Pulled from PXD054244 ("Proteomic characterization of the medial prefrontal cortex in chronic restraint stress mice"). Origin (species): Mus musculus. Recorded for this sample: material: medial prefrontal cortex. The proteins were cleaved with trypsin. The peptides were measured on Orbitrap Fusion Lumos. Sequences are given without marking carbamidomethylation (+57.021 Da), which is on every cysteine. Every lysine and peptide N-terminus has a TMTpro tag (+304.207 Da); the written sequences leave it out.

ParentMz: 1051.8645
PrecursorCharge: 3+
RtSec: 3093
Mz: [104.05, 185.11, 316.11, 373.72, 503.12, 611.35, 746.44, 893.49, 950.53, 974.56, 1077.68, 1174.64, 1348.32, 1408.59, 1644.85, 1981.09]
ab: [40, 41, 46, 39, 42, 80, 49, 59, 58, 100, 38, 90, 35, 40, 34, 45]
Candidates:
#1 LQEALDAEMLEDEAGVGGAGPGGACK (confidence 0.60)
Observed mass: 3152.572 Da
Peak identities: 611.35: y2, 893.49: y6, 746.44: b4, 974.56: b6, 1174.64: b8, 316.11: internal DAE, 104.05: immonium M